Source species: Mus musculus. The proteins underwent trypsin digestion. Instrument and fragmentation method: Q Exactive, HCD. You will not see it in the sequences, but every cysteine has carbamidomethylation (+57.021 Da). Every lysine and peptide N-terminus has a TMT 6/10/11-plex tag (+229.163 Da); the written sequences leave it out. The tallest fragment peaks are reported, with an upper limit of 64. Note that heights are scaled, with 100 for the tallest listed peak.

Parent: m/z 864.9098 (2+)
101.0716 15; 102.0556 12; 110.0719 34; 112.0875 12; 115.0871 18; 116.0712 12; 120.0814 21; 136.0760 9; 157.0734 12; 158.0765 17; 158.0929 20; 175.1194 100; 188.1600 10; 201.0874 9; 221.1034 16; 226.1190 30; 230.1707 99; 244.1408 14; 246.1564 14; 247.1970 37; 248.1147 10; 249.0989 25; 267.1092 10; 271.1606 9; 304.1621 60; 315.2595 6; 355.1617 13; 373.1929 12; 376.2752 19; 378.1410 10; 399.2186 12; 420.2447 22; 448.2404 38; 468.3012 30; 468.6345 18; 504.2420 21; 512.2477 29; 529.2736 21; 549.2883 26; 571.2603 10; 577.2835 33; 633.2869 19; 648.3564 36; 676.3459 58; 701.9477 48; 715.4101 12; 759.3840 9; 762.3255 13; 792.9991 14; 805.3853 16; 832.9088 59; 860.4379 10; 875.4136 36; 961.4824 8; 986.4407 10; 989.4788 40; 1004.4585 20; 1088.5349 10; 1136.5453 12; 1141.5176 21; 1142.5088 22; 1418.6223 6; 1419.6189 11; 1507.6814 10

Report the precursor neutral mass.
Neutral mass = 2 × (m/z − 1.00728) = 1727.805 Da.

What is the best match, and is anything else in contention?
W[Dioxidation]EVM[Oxidation]TEFPQER [90%]

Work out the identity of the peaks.
imm. Q at 101.0716 | imm. E at 102.0556 | imm. R-NH3 at 112.0875 | imm. F at 120.0814 | y1-NH3 at 158.0929 | y1 at 175.1194 | intact tag at 230.1707 | y2 at 304.1621 | PQE internal at 355.1617 | a1 at 420.2447 | b1 at 448.2404 | y4-NH3 at 512.2477 | y4 at 529.2736 | a2 at 549.2883 | b2 at 577.2835 | a3 at 648.3564 | b3 at 676.3459 | b4-CH4SO at 759.3840 | y6 at 805.3853 | prec-CH4SO^2+ at 832.9088 | b5-CH4SO at 860.4379 | b6-CH4SO at 989.4788 | y9-CH4SO at 1088.5349 | b7-CH4SO at 1136.5453

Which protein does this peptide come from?
Kelch-like protein 41 (Klhl41, A2AUC9), residues 522 to 532.

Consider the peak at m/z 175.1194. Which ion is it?
The peak at m/z 175.1194 belongs to y1, i.e. the last residue (R), charge 1+.

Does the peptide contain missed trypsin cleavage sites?
Missed cleavages: none.

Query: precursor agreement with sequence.
Error +1.3 ppm vs. calculated m/z 864.9087.